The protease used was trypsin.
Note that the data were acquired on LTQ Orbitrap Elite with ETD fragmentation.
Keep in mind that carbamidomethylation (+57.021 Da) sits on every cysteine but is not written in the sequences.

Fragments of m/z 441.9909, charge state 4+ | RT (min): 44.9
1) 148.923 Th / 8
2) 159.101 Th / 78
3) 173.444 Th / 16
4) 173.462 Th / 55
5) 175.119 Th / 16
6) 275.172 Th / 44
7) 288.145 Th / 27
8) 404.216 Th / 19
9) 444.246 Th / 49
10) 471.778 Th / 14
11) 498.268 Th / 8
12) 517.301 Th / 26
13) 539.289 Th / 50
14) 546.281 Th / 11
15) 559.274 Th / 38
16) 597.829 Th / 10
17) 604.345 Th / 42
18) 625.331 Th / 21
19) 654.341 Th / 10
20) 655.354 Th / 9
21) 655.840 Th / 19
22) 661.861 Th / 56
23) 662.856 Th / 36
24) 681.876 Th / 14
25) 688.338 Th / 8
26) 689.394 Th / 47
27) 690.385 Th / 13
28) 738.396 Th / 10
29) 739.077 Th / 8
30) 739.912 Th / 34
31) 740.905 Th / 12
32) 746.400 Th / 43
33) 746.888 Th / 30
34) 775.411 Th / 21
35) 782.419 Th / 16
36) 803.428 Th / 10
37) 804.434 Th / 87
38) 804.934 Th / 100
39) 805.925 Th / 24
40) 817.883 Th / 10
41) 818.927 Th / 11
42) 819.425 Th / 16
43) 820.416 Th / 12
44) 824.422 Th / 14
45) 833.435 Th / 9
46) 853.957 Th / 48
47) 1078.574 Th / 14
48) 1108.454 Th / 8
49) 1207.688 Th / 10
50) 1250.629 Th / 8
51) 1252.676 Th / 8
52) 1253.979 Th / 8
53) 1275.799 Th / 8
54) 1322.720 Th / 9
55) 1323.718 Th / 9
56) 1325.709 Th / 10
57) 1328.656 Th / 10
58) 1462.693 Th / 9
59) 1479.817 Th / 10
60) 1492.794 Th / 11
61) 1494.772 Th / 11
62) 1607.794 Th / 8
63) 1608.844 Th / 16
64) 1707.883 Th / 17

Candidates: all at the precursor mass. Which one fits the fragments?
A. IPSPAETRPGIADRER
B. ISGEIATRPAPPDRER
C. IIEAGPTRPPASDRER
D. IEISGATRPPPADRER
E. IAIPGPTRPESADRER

(B)

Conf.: near certain
Annotated peaks: 804.934 is c15++ M+1; 804.434 is c15++; 159.101 is z1; 661.861 is c13++; 539.289 is z9++; 444.246 is z3; 689.394 is c7; 275.172 is c3; 746.400 is z13++; 604.345 is c12++; 559.274 is z4; 739.912 is c14++; 288.145 is z2; 517.301 is c5; 625.331 is z11++; 404.216 is c4; 175.119 is y1; 681.876 is z12++; 824.422 is z7; 471.778 is c9++; 1492.794 is z13+H; 1207.688 is c12; 1323.718 is c13 M+1; 1322.720 is c13